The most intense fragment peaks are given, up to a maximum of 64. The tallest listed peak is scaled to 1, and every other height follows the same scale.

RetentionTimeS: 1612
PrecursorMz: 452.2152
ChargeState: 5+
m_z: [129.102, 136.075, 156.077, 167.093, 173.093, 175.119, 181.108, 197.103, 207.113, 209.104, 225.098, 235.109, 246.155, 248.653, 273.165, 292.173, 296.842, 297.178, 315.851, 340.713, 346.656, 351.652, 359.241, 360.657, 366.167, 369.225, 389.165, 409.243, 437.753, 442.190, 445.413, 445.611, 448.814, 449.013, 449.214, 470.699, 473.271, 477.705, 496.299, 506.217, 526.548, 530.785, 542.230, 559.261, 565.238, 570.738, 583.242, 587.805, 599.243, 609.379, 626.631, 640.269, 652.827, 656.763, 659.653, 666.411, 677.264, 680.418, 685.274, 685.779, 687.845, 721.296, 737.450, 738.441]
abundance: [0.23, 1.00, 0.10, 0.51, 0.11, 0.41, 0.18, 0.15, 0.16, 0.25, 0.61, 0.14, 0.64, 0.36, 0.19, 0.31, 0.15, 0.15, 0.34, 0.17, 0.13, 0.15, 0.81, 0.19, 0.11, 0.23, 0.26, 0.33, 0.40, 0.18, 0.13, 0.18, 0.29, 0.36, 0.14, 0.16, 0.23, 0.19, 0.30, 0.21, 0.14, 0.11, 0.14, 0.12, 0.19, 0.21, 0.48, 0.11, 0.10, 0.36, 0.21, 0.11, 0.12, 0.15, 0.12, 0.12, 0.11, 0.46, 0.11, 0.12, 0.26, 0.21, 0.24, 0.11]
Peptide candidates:
- HSGVSDHYAENDAH[Carbamidomethyl]ALHLAR [moderate, 70%]
- something else [very weak, 30%]
Annotated peaks: immonium Y = 136.075, y1 = 175.119, a2 = 197.103, int YA-CO = 207.113, b2 = 225.098, int YA = 235.109, y2 = 246.155, y4²⁺ = 248.653, y7³⁺ = 292.173, y8³⁺ = 315.851, y6²⁺ = 340.713, b7-H2O²⁺ = 351.652, y3 = 359.241, b7²⁺ = 360.657, y7²⁺ = 437.753, b8²⁺ = 442.190, parent-NH3⁵⁺ = 448.814, parent-NH3⁵⁺+i = 449.013, parent-NH3⁵⁺+2i = 449.214, y8²⁺ = 473.271, b9²⁺ = 477.705, y4 = 496.299, b14³⁺ = 526.548, y9²⁺ = 530.785, b10²⁺ = 542.230, b6-H2O = 565.238, b6 = 583.242, y10²⁺ = 587.805, b11²⁺ = 599.243, y5 = 609.379, b12²⁺ = 656.763, y6 = 680.418, y12²⁺ = 687.845

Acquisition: The study's record names Legionella pneumophila subsp. pneumophila and Legionella pneumophila subsp. pneumophila str. Philadelphia 1. Conditions of this sample: strain: Philadelphia 1 (ATCC 33152); extract: StrepXT affinity purification, SDS-PAGE gel band. The digestion used trypsin. Tandem mass spectra were obtained on Orbitrap Exploris 240.